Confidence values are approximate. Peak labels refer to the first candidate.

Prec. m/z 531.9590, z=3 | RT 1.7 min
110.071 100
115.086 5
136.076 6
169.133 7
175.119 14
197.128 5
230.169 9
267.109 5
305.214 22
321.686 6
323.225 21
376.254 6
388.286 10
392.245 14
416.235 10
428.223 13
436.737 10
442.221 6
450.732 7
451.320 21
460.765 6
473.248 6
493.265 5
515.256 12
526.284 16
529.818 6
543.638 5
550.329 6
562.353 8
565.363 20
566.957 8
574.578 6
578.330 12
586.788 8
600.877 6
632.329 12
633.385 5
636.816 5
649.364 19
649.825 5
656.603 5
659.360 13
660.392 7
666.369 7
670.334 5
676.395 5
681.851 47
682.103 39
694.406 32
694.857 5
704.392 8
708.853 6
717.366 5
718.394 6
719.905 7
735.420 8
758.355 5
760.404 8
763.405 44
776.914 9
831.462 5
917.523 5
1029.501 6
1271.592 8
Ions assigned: y1 (451.32), y2 (565.36), y3 (694.41), y4 (831.46), y4²⁺ (416.24), b1 (392.25), b2 (578.33), b3 (649.36), b4 (763.41), b5²⁺ (450.73), b6 (1029.50), b6²⁺ (515.26), y3-H2O (676.40), b5-NH3²⁺ (442.22), a2 (550.33), precursor-NH3³⁺ (526.28), int(HE) (267.11), H immonium (110.07), tag ion (305.21)
Proposed peptide: [+304.2071]-SWANHENK[+304.2071]
Estimated confidence: very strong, 99%
PTMs: a TMTpro tag on the N-terminus and a TMTpro tag on K8 | Formula: C58[13C]14H110N16[15N]4O20 | Monoisotopic mass: 1592.8556 Da | Intensity explained: 47% | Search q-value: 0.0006 | Protein match: Ubiquitin-conjugating enzyme E2 variant 3 (UEVLD, Q8IX04) | Location: 173-180 | Taxon: Homo sapiens | Residues the ladder does not order: none

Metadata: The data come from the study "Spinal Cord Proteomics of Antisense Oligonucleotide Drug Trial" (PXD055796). The sample material stems from Homo sapiens. Recorded for this sample: run type: fraction series; material: spinal cord tissue; extract: high-pH reversed-phase peptide fraction; fraction: 87. Peptides were produced with trypsin as the protease. The mass spectrometer used was Orbitrap Astral, with HCD as the fragmentation method.